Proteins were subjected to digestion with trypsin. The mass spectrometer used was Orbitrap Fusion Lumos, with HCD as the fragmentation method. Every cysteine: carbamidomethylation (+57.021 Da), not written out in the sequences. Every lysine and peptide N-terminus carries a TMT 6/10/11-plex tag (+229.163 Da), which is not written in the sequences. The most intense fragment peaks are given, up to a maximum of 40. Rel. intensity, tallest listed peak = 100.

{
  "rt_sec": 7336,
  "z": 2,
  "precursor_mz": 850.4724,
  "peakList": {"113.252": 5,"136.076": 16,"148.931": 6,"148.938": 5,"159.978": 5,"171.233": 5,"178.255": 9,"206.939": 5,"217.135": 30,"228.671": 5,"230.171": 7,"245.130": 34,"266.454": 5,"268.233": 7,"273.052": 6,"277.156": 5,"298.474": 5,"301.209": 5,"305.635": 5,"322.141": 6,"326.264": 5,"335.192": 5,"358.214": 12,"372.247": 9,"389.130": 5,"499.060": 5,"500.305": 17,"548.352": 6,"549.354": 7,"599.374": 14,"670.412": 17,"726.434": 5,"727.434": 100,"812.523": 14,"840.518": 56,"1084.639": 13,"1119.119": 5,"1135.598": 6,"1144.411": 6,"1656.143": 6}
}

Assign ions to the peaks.
  301.209 b1
  372.247 b2
  500.305 b3
  599.374 b4
  670.412 b5
  727.434 b6
  840.518 b7
  1084.639 b9
  322.141 y3-H2O
  812.523 a7
  217.135 internal PF-CO
  245.130 internal PF
  277.156 internal IY
  358.214 internal IPF
  136.076 Imm-Y
  230.171 intact tag

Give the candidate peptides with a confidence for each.
AAQVAGIPFIYASY
Confidence: confident

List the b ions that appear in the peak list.
b1, b2, b3, b4, b5, b6, b7 and b9.

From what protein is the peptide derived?
HAD-superfamily hydrolase, subfamily IA, variant 1 (Dhaf_1082, B8FZR8), residues 189 to 202.

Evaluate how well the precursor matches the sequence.
Calc. m/z 850.4665, error +7.0 ppm.